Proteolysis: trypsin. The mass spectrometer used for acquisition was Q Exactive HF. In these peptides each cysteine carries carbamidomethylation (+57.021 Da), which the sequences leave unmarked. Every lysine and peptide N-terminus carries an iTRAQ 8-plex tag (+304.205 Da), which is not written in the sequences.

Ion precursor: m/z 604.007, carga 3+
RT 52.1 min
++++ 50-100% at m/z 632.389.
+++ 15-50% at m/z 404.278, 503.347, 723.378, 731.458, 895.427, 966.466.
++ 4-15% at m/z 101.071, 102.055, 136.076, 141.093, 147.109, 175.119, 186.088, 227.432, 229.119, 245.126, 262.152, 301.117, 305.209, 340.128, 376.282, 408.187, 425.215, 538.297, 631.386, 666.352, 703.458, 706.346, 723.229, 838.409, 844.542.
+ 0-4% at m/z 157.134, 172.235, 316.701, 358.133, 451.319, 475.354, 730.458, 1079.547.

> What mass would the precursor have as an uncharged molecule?
Neutral mass = 3 × (m/z − 1.00728) = 1808.999 Da.

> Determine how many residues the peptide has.
Number of residues: 14.

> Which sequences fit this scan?
VVEVLAGDGQLYSR (prob. 0.99)

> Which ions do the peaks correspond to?
- imm(Q), 101.071
- imm(E), 102.055
- imm(Y), 136.076
- y1, 175.119
- int. GQ, 186.088
- int. VE, 229.119
- y2-NH3, 245.126
- y2, 262.152
- int. GDGQ, 358.133
- a1, 376.282
- b1, 404.278
- y3-NH3, 408.187
- y3, 425.215
- a2, 475.354
- b2, 503.347
- y4, 538.297
- b3, 632.389
- y5, 666.352
- y6-NH3, 706.346
- y6, 723.378
- b4, 731.458
- y7, 838.409
- b5, 844.542
- y8, 895.427
- y9, 966.466
- y10, 1079.547

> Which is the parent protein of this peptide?
Fatty acid synthase (A0A8C2RSK8), residues 1522 to 1535 (shared; other genes: 3).

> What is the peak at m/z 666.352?
The peak at m/z 666.352 is y5: the last 5 residues (QLYSR), charge 1+.